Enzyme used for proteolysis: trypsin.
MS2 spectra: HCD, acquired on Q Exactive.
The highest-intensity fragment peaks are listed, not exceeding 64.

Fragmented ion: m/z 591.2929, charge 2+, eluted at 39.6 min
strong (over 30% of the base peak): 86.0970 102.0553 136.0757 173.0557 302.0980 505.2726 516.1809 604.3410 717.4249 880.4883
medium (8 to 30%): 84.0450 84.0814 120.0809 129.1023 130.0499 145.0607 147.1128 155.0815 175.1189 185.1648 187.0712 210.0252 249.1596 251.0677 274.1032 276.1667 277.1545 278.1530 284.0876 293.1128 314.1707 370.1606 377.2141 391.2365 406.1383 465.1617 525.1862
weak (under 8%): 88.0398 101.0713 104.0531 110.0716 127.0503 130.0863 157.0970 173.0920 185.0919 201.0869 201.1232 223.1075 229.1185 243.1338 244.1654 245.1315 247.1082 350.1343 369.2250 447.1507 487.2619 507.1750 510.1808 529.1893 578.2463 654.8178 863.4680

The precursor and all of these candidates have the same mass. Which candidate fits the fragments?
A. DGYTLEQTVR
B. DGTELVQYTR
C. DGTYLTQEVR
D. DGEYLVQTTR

DGEYLVQTTR (D). Matching b and y ions: 3 for A, 5 for B, 4 for C and 11 for D.

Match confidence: 99%
Fragment assignments:
y5	604.3410
b3	302.0980
y6	717.4249
y4	505.2726
Imm-Y	136.0757
Imm-L/I	86.0970
y7	880.4883
Imm-E	102.0553
b2	173.0557
y1	175.1189
y3	377.2141
b4	465.1617
int YL-CO	249.1596
a2	145.0607
b3-H2O	284.0876
Imm-E-H2O	84.0450
int EY	293.1128
a3	274.1032
int GE	187.0712
y2	276.1667
int YL	277.1545
y4-H2O	487.2619
int GEY	350.1343
b5	578.2463
a1	88.0398
b4-H2O	447.1507
Imm-Q	101.0713
y7-NH3	863.4680